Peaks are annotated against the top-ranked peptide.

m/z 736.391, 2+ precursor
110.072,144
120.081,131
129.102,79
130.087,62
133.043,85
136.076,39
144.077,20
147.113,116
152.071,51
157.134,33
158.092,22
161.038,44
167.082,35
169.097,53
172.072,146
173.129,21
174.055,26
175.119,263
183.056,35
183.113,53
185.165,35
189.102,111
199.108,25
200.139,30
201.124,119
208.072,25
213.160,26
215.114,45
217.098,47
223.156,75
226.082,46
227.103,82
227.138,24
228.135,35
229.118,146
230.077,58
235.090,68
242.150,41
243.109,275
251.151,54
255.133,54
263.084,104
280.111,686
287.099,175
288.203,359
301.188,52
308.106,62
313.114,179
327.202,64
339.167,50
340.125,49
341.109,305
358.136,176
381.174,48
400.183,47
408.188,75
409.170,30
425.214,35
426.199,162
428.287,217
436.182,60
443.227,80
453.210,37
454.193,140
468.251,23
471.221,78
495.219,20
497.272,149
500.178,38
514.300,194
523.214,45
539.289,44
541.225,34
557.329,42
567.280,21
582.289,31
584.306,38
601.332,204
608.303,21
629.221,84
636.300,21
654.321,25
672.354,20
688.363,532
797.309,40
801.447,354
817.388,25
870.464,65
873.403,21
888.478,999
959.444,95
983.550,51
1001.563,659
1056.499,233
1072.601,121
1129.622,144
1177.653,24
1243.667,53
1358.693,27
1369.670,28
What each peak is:
* 888.48 = y8
* 1001.56 = y9
* 688.36 = y6
* 288.20 = y2
* 801.45 = y7
* 243.11 = internal NGA
* 175.12 = y1
* 601.33 = y5
* 514.30 = y4
* 358.14 = internal DNGA
* 287.10 = internal DNG
* 497.27 = y4-NH3
* 172.07 = internal NG
* 229.12 = b2
* 1129.62 = y11
* 454.19 = b5-NH3
* 1072.60 = y10
* 201.12 = a2
* 227.10 = internal PE
* 443.23 = a5
* 471.22 = b5
* 870.46 = y8-H2O
* 230.08 = internal DN
* 1243.67 = y12
* 983.55 = y9-H2O
* 400.18 = b4
* 242.15 = internal GAL
* 584.31 = b6
* 453.21 = b5-H2O
* 1358.69 = y13
* 199.11 = internal PE-CO
* 158.09 = y1-NH3
* 567.28 = b6-NH3
* 144.08 = internal NG-CO
Peptide call: LDNGALSLSSPEIR (prob. 0.99)
Modifications: none
Molecular formula: C62H106N18O23
Monoisotopic mass: 1470.7678 Da
Bond coverage: 12 of 13

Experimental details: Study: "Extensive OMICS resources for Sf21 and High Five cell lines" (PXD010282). Species listed for the study: Spodoptera frugiperda and Trichoplusia ni. Conditions of this sample: strain: Sf21; material: cells; extract: tryptic peptides, high pH reversed-phase prefractionated; method: MaxQuant Andromeda peak list, HCD FTMS. Peptides were generated by digestion with trypsin. Fragments with a clear isotope pattern were recalculated as singly charged ions.